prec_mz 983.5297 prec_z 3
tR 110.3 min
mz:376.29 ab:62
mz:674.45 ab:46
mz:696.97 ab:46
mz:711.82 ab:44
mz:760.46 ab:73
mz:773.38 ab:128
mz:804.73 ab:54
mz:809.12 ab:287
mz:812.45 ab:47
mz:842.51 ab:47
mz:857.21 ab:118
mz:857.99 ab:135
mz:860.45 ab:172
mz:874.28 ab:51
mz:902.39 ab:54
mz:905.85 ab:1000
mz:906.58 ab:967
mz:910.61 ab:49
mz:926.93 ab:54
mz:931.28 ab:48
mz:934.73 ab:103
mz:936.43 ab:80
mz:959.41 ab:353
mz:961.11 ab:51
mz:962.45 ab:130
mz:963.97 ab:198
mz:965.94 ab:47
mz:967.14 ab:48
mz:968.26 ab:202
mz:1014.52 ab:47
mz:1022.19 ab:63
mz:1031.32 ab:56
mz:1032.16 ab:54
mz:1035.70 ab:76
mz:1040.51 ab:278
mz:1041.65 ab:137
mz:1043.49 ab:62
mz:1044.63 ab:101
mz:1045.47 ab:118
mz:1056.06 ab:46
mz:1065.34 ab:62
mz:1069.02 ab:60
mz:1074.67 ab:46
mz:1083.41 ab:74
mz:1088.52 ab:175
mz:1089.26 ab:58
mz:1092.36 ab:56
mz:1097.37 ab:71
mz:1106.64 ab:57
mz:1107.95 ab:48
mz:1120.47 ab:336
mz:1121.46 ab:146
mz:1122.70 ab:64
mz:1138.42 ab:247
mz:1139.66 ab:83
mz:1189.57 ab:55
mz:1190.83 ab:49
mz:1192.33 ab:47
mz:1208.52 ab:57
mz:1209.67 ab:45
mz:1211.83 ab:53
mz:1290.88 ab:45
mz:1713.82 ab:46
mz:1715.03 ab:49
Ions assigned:
711.82  y14^2
760.46  y15^2 +P
809.12  y16^2 +P
1713.82  y17 +P
857.21  y17^2
905.85  y18^2 +P
1088.52  y21^2 +S[Phospho]PT
674.45  b4
773.38  b5 +V
1014.52  b17^2
842.51  b6-H3PO4
1040.51  b8-H3PO4
1120.47  b8-H2O
860.45  b15-H3PO4^2
1044.63  b19-H3PO4^2
1138.42  y22^2 or b8
1041.65  b8-H3PO4 isotope
1121.46  b8-H2O isotope
Proposed sequence: [TMT6plex]-TPVFVS[Phospho]PTPPPPPPPLPSALSTSSLR
Est. probability: 85%
Runners-up: [TMT6plex]-TPVFVSPT[Phospho]PPPPPPPLPSALSTSSLR (5%)
Explained intensity: 44% | Bond coverage: 8 of 25 | Observed mass: 2947.567 Da

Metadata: The sample material stems from Homo sapiens. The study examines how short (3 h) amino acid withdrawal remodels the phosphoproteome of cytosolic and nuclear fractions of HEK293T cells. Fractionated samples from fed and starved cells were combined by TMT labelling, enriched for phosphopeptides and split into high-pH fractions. The protein sample was treated with trypsin for digestion. Setup: Orbitrap Fusion Lumos, CID. Expect fragment mass errors of up to 0.5 m/z.